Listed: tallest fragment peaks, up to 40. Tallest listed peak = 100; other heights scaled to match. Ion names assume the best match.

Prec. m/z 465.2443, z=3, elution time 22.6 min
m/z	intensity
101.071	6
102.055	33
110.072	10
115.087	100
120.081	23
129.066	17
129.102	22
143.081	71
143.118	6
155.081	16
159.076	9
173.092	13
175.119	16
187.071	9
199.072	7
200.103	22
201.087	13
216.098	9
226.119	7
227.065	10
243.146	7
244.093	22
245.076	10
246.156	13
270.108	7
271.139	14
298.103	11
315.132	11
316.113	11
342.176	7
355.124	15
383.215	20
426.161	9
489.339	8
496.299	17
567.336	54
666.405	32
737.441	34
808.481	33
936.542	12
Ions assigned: y1 (175.119), y2 (246.156), y3 (383.215), y4 (496.299), y5 (567.336), y6 (666.405), y7 (737.441), y8 (808.481), y10 (936.542), b2 (143.081), a2 (115.087), internal AG-CO (101.071), internal AG (129.066), internal DA-CO (159.076), internal AE-CO (173.092), internal DA (187.071), internal AGA (200.103), internal AE (201.087), internal ED-H2O (227.065), internal DAG (244.093), internal ED (245.076), internal AGAA (271.139), internal AED-H2O (298.103), internal DAGA (315.132), internal AED (316.113), imm E (102.055), imm H (110.072)
Possible peptides:
1) AAEDAGAAAVALHAR	secure, 99%
Elemental formula: C58H96N20O20
Calculated monoisotopic mass: 1392.7110 Da
Share of listed intensity explained: 81%
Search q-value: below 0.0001
Neutral mass: 1392.711 Da
Order taken from the database: E3-A5, G6-A7

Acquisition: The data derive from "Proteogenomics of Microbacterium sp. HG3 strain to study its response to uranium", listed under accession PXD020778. Material from Microbacterium sp. was analysed. Sample details: strain: HG3. Cleaved with trypsin. Data were collected on Q Exactive HF.